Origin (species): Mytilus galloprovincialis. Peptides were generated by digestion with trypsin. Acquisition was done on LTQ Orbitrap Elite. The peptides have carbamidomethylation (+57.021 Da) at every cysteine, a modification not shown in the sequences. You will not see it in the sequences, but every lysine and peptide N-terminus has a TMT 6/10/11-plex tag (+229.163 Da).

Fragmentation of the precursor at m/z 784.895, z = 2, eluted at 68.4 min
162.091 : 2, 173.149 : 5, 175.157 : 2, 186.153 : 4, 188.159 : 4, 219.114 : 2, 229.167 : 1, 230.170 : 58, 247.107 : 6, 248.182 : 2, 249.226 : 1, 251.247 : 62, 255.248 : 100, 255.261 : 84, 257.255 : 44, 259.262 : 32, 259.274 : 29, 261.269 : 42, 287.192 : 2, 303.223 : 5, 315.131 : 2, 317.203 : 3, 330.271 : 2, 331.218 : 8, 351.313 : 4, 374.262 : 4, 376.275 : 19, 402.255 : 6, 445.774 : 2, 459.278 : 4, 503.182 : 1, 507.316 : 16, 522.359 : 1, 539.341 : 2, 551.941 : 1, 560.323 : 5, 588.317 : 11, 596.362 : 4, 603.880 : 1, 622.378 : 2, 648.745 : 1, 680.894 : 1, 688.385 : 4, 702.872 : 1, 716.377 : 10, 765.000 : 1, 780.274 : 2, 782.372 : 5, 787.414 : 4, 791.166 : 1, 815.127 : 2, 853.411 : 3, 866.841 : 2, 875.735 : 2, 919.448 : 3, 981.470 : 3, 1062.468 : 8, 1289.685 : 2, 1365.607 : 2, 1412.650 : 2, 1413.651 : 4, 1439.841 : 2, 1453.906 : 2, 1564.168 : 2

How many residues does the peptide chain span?
Peptide length = 10 residues.

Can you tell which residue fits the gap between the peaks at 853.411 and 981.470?
Taking the difference yields 128.059, in agreement with glutamine (Q), residue mass 128.059.

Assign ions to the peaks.
y1 +K = 376.275; y2 +M = 507.316; y4 +CD = 782.372; y5 +A = 853.411; y6 +Q = 981.470; b1 +T = 331.218; b2 +A = 402.255; b3 +G = 459.278; b4 +E = 588.317; b5 +Q = 716.377; b6 +A = 787.414; b8 +CD = 1062.468; a1 = 303.223; a2 = 374.262; a4 = 560.323; a5 = 688.385; cleaved tag = 230.170

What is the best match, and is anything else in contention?
TAGEQACDMK, 99%

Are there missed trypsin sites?
There are none.

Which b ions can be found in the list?
b1, b2, b3, b4, b5, b6 and b8.

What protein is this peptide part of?
ADP-dependent glucokinase (MGAL_10B023271, A0A8B6C5E6), residues 391 to 400.